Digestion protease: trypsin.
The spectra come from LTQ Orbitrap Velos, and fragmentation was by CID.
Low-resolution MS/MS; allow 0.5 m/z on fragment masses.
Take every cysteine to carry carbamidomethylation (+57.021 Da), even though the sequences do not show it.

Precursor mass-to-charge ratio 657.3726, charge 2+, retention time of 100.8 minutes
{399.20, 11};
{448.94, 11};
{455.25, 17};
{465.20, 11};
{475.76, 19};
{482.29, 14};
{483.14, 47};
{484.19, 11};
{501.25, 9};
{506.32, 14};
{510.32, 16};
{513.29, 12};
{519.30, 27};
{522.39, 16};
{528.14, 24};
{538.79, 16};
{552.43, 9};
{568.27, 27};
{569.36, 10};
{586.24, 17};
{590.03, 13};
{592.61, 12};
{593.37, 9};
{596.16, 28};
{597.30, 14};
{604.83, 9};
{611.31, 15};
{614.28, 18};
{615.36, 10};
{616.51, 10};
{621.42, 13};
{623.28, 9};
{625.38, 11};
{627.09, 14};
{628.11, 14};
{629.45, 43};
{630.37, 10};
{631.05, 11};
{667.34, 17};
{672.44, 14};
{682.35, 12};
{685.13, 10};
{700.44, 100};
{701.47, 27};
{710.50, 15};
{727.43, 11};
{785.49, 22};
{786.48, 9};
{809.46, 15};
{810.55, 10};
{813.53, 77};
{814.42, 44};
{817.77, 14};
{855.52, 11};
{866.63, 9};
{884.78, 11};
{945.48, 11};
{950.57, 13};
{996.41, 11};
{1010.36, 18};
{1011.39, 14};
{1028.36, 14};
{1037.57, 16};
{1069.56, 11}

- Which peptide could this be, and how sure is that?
  EFSHIAFLTIK[+8.0142]
Certainty: high, 99%

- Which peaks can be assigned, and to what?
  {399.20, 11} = unassigned;
{448.94, 11} = unassigned;
{455.25, 17} = unassigned;
{465.20, 11} = unassigned;
{475.76, 19} = y8^2;
{482.29, 14} = y4;
{483.14, 47} = b4-H2O;
{484.19, 11} = b4-H2O+i;
{501.25, 9} = b4;
{506.32, 14} = unassigned;
{510.32, 16} = unassigned;
{513.29, 12} = unassigned;
{519.30, 27} = y9^2;
{522.39, 16} = unassigned;
{528.14, 24} = unassigned;
{538.79, 16} = unassigned;
{552.43, 9} = unassigned;
{568.27, 27} = unassigned;
{569.36, 10} = unassigned;
{586.24, 17} = unassigned;
{590.03, 13} = unassigned;
{592.61, 12} = unassigned;
{593.37, 9} = unassigned;
{596.16, 28} = unassigned;
{597.30, 14} = unassigned;
{604.83, 9} = unassigned;
{611.31, 15} = unassigned;
{614.28, 18} = b5;
{615.36, 10} = unassigned;
{616.51, 10} = unassigned;
{621.42, 13} = unassigned;
{623.28, 9} = unassigned;
{625.38, 11} = unassigned;
{627.09, 14} = unassigned;
{628.11, 14} = unassigned;
{629.45, 43} = y5;
{630.37, 10} = y5+i;
{631.05, 11} = unassigned;
{667.34, 17} = b6-H2O;
{672.44, 14} = unassigned;
{682.35, 12} = unassigned;
{685.13, 10} = unassigned;
{700.44, 100} = y6;
{701.47, 27} = y6+i;
{710.50, 15} = unassigned;
{727.43, 11} = unassigned;
{785.49, 22} = unassigned;
{786.48, 9} = unassigned;
{809.46, 15} = unassigned;
{810.55, 10} = unassigned;
{813.53, 77} = y7;
{814.42, 44} = y7+i;
{817.77, 14} = unassigned;
{855.52, 11} = unassigned;
{866.63, 9} = unassigned;
{884.78, 11} = unassigned;
{945.48, 11} = b8;
{950.57, 13} = y8;
{996.41, 11} = unassigned;
{1010.36, 18} = unassigned;
{1011.39, 14} = unassigned;
{1028.36, 14} = unassigned;
{1037.57, 16} = y9;
{1069.56, 11} = unassigned

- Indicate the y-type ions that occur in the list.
  y4, y5, y6, y7, y8 and y9.

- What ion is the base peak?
  The signal at m/z 700.44 is annotated y6: the last 6 residues (AFLTIK), charge 1+.

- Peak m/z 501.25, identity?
  What appears at m/z 501.25 is b4, namely the first 4 residues (EFSH), charge 1+.